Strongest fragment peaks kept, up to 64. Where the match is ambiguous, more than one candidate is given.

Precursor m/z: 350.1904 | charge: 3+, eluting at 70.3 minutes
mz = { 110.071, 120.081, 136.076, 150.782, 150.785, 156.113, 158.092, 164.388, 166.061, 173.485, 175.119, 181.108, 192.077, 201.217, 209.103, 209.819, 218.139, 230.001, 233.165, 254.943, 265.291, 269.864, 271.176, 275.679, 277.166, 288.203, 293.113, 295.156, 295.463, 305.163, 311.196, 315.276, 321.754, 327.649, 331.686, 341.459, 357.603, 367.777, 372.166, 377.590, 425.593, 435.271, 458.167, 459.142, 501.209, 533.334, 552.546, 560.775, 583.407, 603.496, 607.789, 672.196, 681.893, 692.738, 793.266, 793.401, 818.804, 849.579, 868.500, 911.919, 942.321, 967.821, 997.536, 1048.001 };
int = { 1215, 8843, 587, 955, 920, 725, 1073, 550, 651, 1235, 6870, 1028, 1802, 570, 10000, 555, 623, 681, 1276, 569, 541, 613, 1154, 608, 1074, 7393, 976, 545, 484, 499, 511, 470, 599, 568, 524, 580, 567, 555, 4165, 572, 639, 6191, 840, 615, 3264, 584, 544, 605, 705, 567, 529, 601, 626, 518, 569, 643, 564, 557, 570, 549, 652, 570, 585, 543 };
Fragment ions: 110.071 = H immonium; 120.081 = F immonium; 136.076 = Y immonium; 158.092 = y1-NH3; 175.119 = y1; 181.108 = a2; 209.103 = b2; 218.139 = y3++; 271.176 = y2-NH3; 288.203 = y2; 293.113 = int. YE; 372.166 = b3; 435.271 = y3; 501.209 = b4
Best hit: AHYELFIR (99%)
PTMs: none | Formula: C50H73N13O12 | Mass error: -0.8 ppm | Bonds covered: 6 of 7 | Neutral mass: 1047.549 Da

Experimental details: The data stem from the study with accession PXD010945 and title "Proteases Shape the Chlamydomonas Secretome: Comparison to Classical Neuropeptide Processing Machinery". Taxon: Chlamydomonas reinhardtii. Conditions of this sample: material: soluble secretome of mating gametes; extract: SDS-PAGE gel slice, tryptic digest. The peptides come from proteins digested with trypsin. MS instrument: Orbitrap Fusion.